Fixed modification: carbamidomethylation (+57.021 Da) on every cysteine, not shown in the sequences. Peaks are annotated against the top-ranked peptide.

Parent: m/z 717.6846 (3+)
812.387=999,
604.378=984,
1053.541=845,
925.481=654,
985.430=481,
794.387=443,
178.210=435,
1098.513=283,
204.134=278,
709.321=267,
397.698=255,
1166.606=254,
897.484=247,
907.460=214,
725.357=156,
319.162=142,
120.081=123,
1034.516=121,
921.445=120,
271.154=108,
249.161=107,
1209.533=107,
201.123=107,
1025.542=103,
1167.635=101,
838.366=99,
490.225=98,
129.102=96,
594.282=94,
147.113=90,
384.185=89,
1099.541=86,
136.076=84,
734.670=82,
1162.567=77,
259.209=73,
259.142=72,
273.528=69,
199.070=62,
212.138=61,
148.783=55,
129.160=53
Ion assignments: y1 = 147.113; y2 = 204.134; y3 = 319.162; y5 = 594.282; y6 = 709.321; y7 = 838.366; y8 = 985.430; y9 = 1098.513; b2 = 271.154; b6 = 725.357; b7 = 812.387; b8 = 925.481; b9 = 1053.541; b10 = 1166.606; y1-H2O = 129.102; y9-CH4SO = 1034.516; y10-CH4SO = 1162.567; y10-NH3 = 1209.533; b7-H2O = 794.387; b7-H2O++ = 397.698; b8-H2O = 907.460; a8 = 897.484; a9 = 1025.542; internal SL = 201.123; F immonium = 120.081
Peptide call: NRPVEESLQLFEDM[+15.9949]KN[+0.9840]GK
Confidence: very high, 98%
Lower-ranked matches: none
Elemental formula: C91H147N25O33S | Calculated mass: 2150.0314 Da | Error: +0.3 ppm | Backbone bonds with an ion: 12 of 17 | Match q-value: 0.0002

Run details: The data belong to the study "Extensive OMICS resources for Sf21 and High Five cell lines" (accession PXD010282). Species listed for the study: Spodoptera frugiperda and Trichoplusia ni. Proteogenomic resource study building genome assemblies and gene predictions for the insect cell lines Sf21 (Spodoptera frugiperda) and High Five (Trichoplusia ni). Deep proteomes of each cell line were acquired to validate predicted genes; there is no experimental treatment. Sample details: strain: High Five; material: cells; extract: tryptic peptides, high pH reversed-phase prefractionated; method: MaxQuant Andromeda peak list, HCD FTMS. The protease here was trypsin. Fragment peaks have been charge-reduced to 1+ wherever their charge could be determined.